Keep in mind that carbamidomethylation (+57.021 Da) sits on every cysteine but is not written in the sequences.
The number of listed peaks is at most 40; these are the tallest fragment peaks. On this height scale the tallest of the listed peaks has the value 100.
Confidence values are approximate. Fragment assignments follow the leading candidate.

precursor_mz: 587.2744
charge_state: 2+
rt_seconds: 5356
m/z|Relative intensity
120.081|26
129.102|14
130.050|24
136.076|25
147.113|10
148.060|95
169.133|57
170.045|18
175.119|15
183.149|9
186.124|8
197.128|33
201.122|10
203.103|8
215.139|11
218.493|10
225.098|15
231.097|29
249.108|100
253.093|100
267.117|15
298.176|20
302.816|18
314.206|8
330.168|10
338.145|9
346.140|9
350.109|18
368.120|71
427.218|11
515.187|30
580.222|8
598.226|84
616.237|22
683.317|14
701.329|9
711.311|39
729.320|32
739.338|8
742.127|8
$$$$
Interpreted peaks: y1 148.060 | y2 249.108 | b2 253.093 | b3 368.120 | b4 515.187 | b5 616.237 | b6 729.320 | y1-H2O 130.050 | y2-H2O 231.097 | y3-H2O 330.168 | y4-H2O 427.218 | b3-H2O 350.109 | b5-H2O 598.226 | b6-H2O 711.311 | a2 225.098 | a6 701.329 | int. PV-CO 169.133 | int. PV 197.128 | int. VT 201.122 | int. TL 215.139 | int. PVT 298.176 | immonium F 120.081
Likeliest peptide: DHDFTLPVTE [secure]
Modifications: none | Formula: C52H76N12O19 | Mass error: -0.6 ppm | Matched intensity: 80% | Backbone bonds with an ion: 7 of 9 | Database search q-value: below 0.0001 | Organism: Proteus mirabilis | Precursor neutral mass: 1172.534 Da

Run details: Species in the dataset: Candida albicans and Proteus mirabilis HI4320. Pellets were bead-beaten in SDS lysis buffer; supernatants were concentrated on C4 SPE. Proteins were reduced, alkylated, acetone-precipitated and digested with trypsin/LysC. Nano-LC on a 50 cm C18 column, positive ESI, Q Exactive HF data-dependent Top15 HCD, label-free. Sample details: strain: HI4320; medium: KBM cell culture medium; treatment: none (unconditioned medium); time: 5 h. Peptides were produced with trypsin as the protease. Spectra from Q Exactive HF.